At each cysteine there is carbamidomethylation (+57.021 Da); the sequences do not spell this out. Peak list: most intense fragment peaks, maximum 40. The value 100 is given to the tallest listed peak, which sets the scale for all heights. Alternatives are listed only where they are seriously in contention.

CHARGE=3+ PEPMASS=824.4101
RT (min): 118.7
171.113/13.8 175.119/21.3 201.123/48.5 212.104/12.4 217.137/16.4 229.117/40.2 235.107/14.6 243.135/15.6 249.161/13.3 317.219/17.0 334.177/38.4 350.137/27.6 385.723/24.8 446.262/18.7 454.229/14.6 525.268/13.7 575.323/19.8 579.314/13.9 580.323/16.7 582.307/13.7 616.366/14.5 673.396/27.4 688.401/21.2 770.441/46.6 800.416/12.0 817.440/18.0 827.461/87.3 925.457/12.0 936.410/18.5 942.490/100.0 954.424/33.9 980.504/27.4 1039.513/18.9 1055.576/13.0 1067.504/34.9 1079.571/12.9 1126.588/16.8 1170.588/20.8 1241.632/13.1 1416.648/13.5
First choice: IGYITDM(+15.99)SGLYADIDGPGGLEAVK, fairly confident
Monoisotopic mass: 2470.1938 Da
Error: +5.9 ppm
Share of listed intensity explained: 77%
Bonds covered: 14 of 23
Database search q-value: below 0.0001
Protein match: ABC-type transporter, periplasmic component (Rmet_3518, Q1LHI6)
Location: 33-56
Observed mass: 2470.208 Da
Matched peaks:
171.113/13.8(b2) 175.119/21.3(?) 201.123/48.5(DI-CO internal) 212.104/12.4(GPG internal) 217.137/16.4(?) 229.117/40.2(DI internal) 235.107/14.6(YA internal) 243.135/15.6(LE internal) 249.161/13.3(?) 317.219/17.0(y3) 334.177/38.4(b3) 350.137/27.6(YAD internal) 385.723/24.8(y8++) 446.262/18.7(y4) 454.229/14.6(PGGLE internal) 525.268/13.7(PGGLEA internal) 575.323/19.8(?) 579.314/13.9(?) 580.323/16.7(?) 582.307/13.7(?) 616.366/14.5(y6) 673.396/27.4(y7) 688.401/21.2(?) 770.441/46.6(y8) 800.416/12.0(?) 817.440/18.0(?) 827.461/87.3(y9) 925.457/12.0(y10-NH3) 936.410/18.5(b9-H2O) 942.490/100.0(y10) 954.424/33.9(b9) 980.504/27.4(?) 1039.513/18.9(a10) 1055.576/13.0(y11) 1067.504/34.9(b10) 1079.571/12.9(?) 1126.588/16.8(?) 1170.588/20.8(y12) 1241.632/13.1(y13) 1416.648/13.5(b13)

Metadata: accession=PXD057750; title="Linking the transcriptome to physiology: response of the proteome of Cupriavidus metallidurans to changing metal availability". The biological source of the sample is Cupriavidus metallidurans CH34. Sample details: medium: Tris-buffered mineral salt medium with sodium gluconate. The digestion used trypsin. These are HCD spectra acquired on Orbitrap Exploris 480.